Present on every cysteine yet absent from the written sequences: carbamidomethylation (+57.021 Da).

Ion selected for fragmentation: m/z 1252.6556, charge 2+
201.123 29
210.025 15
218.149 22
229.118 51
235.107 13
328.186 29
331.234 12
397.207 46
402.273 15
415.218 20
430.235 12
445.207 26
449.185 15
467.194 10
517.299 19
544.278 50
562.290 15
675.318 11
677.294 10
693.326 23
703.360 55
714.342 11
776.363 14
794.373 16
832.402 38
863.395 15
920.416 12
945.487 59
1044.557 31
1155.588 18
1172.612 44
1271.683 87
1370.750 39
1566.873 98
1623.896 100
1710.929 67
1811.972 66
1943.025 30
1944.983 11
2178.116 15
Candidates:
* DLVSFMTSGPVVVQVLEGEDAIAK 99%
PTMs: none | Monoisotopic mass: 2503.2880 Da | Precursor mass error: +3.5 ppm | Cleavages seen: 19 of 23 | Precursor neutral mass: 2503.297 Da
Fragment assignments:
201.123 29 a2
210.025 15 ?
218.149 22 y2
229.118 51 b2
235.107 13 int. SF
328.186 29 b3
331.234 12 y3
397.207 46 b4-H2O
402.273 15 y4
415.218 20 b4
430.235 12 ?
445.207 26 ?
449.185 15 ?
467.194 10 int. SFMT
517.299 19 y5
544.278 50 b5-H2O
562.290 15 b5
675.318 11 b6-H2O
677.294 10 ?
693.326 23 b6
703.360 55 y7
714.342 11 ?
776.363 14 b7-H2O
794.373 16 b7
832.402 38 y8
863.395 15 b8-H2O
920.416 12 b9-H2O
945.487 59 y9
1044.557 31 y10
1155.588 18 y11-NH3
1172.612 44 y11
1271.683 87 y12
1370.750 39 y13
1566.873 98 y15
1623.896 100 y16
1710.929 67 y17
1811.972 66 y18
1943.025 30 y19
1944.983 11 ?
2178.116 15 ?

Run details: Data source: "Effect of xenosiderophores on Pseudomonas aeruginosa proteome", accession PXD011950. The sample was obtained from Pseudomonas aeruginosa PAO1. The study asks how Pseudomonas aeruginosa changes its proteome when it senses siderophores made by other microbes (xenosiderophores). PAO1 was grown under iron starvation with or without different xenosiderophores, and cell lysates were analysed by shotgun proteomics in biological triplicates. Protease: trypsin. Instrument used: Q Exactive.